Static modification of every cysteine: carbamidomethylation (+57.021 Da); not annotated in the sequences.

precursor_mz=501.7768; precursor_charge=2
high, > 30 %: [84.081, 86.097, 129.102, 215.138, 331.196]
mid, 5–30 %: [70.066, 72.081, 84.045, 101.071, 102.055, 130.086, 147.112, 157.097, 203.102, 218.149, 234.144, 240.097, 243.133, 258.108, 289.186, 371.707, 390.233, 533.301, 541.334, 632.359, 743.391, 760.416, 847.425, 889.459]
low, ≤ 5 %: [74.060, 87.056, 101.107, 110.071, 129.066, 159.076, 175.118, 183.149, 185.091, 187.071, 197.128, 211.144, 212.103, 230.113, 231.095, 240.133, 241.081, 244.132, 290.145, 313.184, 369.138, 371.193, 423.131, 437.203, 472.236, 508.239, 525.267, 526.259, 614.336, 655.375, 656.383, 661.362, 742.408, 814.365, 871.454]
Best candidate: IEQELTAAK
Confidence: confident
Modifications: none
Calculated mass: 1001.5393 Da
Explained intensity: 71%
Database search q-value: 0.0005
Measured neutral mass: 1001.539 Da
Stretches of unproven order: E4-L5
Peak annotations: 86.097 imm L/I | 84.081 imm K-NH3 | 129.102 y1-H2O | 215.138 a2 | 760.416 y7 | 147.112 y1 | 243.133 b2 | 390.233 y4 | 889.459 y8 | 743.391 y7-NH3 | 289.186 y3 | 101.071 imm Q | 632.359 y6 | 130.086 y1-NH3 | 84.045 imm E-H2O | 102.055 imm E | 371.707 y7-H2O++ | 218.149 y2 | 240.097 internal EQ-H2O | 258.108 internal EQ | 742.408 y7-H2O | 871.454 y8-H2O | 101.107 imm K | 371.193 b3 | 472.236 internal QELT | 230.113 internal EQ-CO | 74.060 imm T

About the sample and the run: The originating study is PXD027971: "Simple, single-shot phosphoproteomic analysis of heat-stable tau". Organisms in this study: Macaca mulatta and Rattus norvegicus. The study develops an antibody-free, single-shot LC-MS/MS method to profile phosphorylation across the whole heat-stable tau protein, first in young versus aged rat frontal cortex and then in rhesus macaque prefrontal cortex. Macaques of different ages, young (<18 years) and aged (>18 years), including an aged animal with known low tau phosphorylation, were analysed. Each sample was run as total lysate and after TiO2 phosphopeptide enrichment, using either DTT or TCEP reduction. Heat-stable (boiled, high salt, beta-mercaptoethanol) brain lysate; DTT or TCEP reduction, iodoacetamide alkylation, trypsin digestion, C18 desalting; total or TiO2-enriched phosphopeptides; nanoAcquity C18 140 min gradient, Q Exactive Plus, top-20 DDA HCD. Conditions of this sample: material: dorsolateral prefrontal cortex; time: 15.5 years of age; age group: young; extract: heat-stable fraction, total lysate (unenriched). Protease for the digest: trypsin.